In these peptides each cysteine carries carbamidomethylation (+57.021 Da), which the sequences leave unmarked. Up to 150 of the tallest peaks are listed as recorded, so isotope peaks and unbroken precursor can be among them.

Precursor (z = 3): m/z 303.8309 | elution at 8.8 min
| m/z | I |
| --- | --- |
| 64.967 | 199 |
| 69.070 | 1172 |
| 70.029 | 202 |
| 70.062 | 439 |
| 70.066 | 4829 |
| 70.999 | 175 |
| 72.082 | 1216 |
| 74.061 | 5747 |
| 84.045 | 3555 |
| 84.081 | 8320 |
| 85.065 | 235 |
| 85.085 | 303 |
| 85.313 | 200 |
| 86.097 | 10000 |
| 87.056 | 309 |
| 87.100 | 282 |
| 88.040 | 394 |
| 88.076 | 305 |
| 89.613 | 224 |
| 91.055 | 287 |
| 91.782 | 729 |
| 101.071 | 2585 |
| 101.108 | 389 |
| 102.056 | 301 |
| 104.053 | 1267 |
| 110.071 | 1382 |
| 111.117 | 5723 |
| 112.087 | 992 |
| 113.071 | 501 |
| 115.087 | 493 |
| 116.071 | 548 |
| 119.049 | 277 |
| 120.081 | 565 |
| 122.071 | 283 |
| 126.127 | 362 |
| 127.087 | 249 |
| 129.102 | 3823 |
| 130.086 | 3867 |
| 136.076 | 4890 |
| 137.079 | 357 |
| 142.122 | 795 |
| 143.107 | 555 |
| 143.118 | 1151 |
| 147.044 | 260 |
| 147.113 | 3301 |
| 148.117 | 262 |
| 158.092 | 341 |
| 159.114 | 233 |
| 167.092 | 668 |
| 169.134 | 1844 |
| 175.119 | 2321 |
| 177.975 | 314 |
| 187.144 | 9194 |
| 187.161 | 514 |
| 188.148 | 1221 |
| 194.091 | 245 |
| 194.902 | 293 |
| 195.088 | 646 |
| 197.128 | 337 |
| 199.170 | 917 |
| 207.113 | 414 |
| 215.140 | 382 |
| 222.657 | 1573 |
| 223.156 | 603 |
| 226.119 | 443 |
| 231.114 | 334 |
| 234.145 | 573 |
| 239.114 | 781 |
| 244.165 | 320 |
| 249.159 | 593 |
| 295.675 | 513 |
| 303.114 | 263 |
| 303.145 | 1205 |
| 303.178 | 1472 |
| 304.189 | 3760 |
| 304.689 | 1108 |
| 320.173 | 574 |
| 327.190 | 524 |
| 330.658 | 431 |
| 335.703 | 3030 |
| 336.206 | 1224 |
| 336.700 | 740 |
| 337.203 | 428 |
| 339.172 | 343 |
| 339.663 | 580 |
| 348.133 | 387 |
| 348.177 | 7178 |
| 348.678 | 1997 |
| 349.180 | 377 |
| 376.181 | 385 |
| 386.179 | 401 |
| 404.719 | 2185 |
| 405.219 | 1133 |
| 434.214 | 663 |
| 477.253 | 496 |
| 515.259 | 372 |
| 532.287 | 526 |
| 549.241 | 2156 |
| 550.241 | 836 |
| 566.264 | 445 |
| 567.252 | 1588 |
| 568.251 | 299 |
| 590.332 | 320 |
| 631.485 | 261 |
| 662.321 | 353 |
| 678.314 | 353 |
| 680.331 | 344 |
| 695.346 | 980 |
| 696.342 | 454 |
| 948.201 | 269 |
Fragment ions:
147.113 y1 +K
74.061 y1(2+)
376.181 y3 +ND
532.287 y4 +R
695.346 y5 +Y
348.177 y5(2+)
404.719 y6(2+) +I
215.140 b2 +TI
129.102 y1-H2O
130.086 y1-NH3
515.259 y4-NH3
678.314 y5-NH3
339.172 y5-H2O(2+)
339.663 y5-NH3(2+)
197.128 b2-H2O
187.144 a2
320.173 int(YR)
386.179 int(RND)
434.214 int(YRN)
549.241 int(YRND)
84.081 immonium K-NH3
86.097 immonium L/I
87.056 immonium N
88.040 immonium D
101.108 immonium K
112.087 immonium R-NH3
136.076 immonium Y
85.085 immonium K-NH3 isotope
87.100 immonium L/I isotope
137.079 immonium Y isotope
148.117 y1 isotope
188.148 a2 isotope
348.678 y5(2+) isotope
349.180 y5(2+) 2nd isotope
405.219 y6(2+) isotope
550.241 int(YRND) isotope
Putative peptide: TIYRNDK [0.99]
Modifications: none; Error: -0.8 ppm; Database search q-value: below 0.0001; Species: Mus musculus; Observed mass: 908.471 Da; Order taken from the database: N5-D6

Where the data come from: Organism: Mus musculus. Protease: trypsin. Spectra from Q Exactive, fragmentation method HCD.